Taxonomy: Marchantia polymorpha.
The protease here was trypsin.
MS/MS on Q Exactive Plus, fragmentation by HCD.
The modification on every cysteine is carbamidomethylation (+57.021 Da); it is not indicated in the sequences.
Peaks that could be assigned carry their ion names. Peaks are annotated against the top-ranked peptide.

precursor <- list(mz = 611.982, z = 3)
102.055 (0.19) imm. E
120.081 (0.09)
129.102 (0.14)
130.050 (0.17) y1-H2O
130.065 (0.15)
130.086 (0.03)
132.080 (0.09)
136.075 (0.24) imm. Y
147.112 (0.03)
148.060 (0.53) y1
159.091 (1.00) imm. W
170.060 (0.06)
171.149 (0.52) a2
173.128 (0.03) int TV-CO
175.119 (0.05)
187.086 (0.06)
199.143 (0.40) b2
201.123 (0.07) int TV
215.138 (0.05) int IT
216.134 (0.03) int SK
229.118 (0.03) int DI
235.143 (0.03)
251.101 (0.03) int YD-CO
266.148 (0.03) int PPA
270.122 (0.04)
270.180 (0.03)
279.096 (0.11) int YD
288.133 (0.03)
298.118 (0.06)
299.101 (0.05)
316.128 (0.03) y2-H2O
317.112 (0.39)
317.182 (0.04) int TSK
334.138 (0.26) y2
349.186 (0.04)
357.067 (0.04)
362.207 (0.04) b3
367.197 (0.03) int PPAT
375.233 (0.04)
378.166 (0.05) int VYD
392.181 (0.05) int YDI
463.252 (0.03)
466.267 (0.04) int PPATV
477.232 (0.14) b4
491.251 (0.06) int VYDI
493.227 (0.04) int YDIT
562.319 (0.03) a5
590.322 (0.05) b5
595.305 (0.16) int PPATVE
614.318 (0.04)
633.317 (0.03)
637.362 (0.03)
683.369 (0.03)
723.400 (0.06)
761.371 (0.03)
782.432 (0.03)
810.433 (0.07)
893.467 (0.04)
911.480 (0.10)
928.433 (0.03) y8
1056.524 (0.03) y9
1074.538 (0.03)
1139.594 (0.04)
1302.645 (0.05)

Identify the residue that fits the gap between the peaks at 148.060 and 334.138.
Between the peaks lies a gap of 186.078, matching tryptophan (W), for which the residue mass is 186.079.

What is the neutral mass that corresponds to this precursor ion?
1832.924 Da [(m/z − 1.00728) × 3].

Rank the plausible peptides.
VVYDITSKPPATVEWE
Assignment confidence: secure
Also possible: none in contention

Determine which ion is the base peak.
m/z 159.091 corresponds to imm. W, i.e. the immonium ion of tryptophan.

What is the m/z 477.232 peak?
The ion at m/z 477.232 is b4, corresponding to the first 4 residues (VVYD), charge 1+.

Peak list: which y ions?
y1, y2, y8 and y9.

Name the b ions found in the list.
b2, b3, b4 and b5.